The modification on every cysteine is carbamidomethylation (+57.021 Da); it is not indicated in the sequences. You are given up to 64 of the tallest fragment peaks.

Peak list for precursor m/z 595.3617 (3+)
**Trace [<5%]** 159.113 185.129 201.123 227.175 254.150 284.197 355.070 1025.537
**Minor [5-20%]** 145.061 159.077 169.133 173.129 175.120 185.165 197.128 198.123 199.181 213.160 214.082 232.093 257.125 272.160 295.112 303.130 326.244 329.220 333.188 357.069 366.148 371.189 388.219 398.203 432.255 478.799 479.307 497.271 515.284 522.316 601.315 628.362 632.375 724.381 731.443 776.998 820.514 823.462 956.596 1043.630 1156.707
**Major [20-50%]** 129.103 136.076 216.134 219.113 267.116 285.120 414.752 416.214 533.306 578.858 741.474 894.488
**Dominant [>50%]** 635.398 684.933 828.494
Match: SGSALVLLSKPVVTVTGR
Estimated probability: 0.99
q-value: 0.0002; Protein: Pat-2 (WBGene00109467, A0A2A6BBB1); Measured neutral mass: 1783.063 Da
Marked peaks: 828.494: b9; 635.398: y12²⁺; 684.933: y13²⁺; 216.134: internal SK; 578.858: y11²⁺; 285.120: b4-H2O; 533.306: y5; 741.474: y14²⁺; 414.752: y8²⁺; 416.214: b5; 632.375: y6; 214.082: b3-H2O; 303.130: b4; 232.093: b3; 145.061: b2; 398.203: b5-H2O; 213.160: internal LV; 1043.630: y10; 522.316: y10²⁺; 478.799: b10²⁺; 515.284: b6; 388.219: a5; 776.998: y15²⁺; 333.188: y3; 497.271: b6-H2O; 820.514: y16²⁺; 731.443: y7; 197.128: internal PV; 432.255: y4; 326.244: internal LVL; 185.165: internal LV-CO; 169.133: internal PV-CO; 175.120: y1; 329.220: internal LSK; 272.160: internal SAL; 173.129: internal LS-CO; 199.181: internal LL-CO; 628.362: b7; 1156.707: y11; 198.123: internal SK-H2O; 159.077: internal SA; 201.123: internal LS; 227.175: internal LL; 284.197: internal ALV; 185.129: internal AL; 254.150: internal SAL-H2O

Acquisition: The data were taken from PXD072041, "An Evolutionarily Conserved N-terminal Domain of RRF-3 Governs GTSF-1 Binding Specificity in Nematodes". The study's record names Caenorhabditis briggsae and Pristionchus pacificus. The study tests whether the nematode GTSF-1 binds the RNA-dependent RNA polymerase RRF-3, rather than PIWI, across nematode species, and maps the binding domain. Immunoprecipitation with mass spectrometry of GTSF-1 from gravid adult lysates of C. briggsae and P. pacificus was compared with rabbit IgG control pull-downs or gtsf-1 deletion animals, with 4 biological replicates. Sample conditions: material: whole animals (gravid adults); genotype: wild type; treatment: IgG control (rabbit IgG); time: adult; extract: immunoprecipitation. For digestion, trypsin was used. Fragmentation was carried out by HCD, with Q Exactive Plus as the instrument.